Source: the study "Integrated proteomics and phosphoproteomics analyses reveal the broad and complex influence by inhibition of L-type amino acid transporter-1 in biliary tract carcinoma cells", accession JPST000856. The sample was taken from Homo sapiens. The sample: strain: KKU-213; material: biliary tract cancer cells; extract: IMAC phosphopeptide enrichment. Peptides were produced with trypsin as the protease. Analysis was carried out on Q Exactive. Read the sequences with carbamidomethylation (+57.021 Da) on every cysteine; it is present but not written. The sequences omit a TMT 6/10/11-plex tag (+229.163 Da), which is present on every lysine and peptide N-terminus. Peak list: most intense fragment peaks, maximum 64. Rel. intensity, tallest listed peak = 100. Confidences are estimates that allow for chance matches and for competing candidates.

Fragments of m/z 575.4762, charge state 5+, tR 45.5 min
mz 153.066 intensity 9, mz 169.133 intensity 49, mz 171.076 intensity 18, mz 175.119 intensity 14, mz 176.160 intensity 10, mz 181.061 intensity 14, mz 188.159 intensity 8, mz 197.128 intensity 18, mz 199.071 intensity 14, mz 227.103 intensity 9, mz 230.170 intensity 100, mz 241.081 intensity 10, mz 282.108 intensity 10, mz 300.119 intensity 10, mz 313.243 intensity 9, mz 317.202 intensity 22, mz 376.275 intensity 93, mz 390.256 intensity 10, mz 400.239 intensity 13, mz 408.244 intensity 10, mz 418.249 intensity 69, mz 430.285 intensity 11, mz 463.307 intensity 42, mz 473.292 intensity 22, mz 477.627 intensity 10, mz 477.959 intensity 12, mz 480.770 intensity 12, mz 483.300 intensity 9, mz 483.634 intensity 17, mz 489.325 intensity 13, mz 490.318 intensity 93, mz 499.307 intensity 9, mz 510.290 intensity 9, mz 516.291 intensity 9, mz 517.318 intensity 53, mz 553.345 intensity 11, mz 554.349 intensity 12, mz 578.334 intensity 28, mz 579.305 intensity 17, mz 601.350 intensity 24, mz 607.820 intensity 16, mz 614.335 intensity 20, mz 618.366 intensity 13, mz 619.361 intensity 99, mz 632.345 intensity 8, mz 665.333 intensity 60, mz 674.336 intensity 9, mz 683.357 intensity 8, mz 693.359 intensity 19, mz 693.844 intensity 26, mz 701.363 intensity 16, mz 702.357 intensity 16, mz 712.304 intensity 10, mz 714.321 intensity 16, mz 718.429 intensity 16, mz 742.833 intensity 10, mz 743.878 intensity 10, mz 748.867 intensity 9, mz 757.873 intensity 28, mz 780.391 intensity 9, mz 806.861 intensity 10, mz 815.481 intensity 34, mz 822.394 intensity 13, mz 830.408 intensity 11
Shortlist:
1. STVTGERQS(+79.97)GDGQESTEPVENK (confidence 98%)
Modified residues: phosphorylation on S9
Precursor error: -1.6 ppm
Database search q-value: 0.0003
Ion assignments:
  230.170 intact tag
  619.361 y3
  376.275 y1
  490.318 y2
  418.249 b2
  665.333 b11-98^2
  517.318 b3
  169.133 int. PV-28
  815.481 y5
  757.873 b13-98^2
  693.844 b12-98^2
  601.350 y3-18
  317.202 b1
  473.292 y2-17
  197.128 int. PV
  579.305 b9-98^2
  718.429 y4
  714.321 b11^2
  607.820 b10-98^2
  822.394 b14-98^2
  489.325 a3
  618.366 b4
  400.239 b2-18
  480.770 b7^2
  806.861 b13^2
  408.244 y5^2
  742.833 b12^2
  390.256 a2
  499.307 b3-18
  227.103 int. EP